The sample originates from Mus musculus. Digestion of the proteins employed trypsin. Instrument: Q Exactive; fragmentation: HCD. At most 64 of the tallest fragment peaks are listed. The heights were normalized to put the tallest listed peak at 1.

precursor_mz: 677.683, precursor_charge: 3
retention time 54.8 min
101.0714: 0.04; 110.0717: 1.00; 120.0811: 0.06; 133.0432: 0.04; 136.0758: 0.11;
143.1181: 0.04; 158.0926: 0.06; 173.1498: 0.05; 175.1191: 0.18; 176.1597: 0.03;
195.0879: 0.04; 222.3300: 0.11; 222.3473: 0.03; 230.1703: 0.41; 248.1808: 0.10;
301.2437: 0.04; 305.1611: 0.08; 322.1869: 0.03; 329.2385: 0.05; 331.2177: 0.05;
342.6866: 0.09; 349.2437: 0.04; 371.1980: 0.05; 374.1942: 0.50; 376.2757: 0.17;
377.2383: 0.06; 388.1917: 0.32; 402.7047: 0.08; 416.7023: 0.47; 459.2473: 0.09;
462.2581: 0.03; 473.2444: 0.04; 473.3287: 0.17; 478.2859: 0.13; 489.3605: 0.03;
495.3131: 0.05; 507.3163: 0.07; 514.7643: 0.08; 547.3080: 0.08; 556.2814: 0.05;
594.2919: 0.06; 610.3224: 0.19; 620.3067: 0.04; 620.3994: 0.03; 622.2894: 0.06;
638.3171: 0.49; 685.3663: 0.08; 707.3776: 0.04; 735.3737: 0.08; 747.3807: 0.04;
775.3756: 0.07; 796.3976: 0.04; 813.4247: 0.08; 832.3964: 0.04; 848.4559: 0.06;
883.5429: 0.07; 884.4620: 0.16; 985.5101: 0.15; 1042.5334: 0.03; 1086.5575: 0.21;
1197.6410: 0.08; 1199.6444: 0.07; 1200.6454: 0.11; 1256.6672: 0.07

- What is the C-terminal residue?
  R, arginine.

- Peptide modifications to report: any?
  Yes, the peptide bears a TMT 6/10/11-plex tag on the N-terminus and carbamidomethylation on C3.

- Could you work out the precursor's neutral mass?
  In daltons, 2030.027, from (m/z − 1.00728) × 3.

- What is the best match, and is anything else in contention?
  1) [+229.1629]-FTC[+57.0215]HGLTTAQSYIFR (high, 99%)

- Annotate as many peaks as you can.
  101.0714: imm(Q)
110.0717: imm(H)
120.0811: imm(F)
133.0432: imm(C(cam))
136.0758: imm(Y)
158.0926: y1-NH3
175.1191: y1
195.0879: internal HG
230.1703: cleaved tag
305.1611: y2-NH3
322.1869: y2
349.2437: a1
377.2383: b1
388.1917: b4++
416.7023: b5++
473.2444: b6++
478.2859: b2
514.7643: b7-H2O++
610.3224: a3
620.3067: b3-H2O
638.3171: b3
685.3663: y5
747.3807: a4
775.3756: b4
796.3976: y6-NH3
813.4247: y6
832.3964: b5
884.4620: y7
985.5101: y8
1086.5575: y9
1199.6444: y10
1256.6672: y11

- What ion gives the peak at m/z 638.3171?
  The ion observed at m/z 638.3171 is b3. It represents the first 3 residues (FTC), charge 1+.

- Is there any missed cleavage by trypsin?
  Count: 0.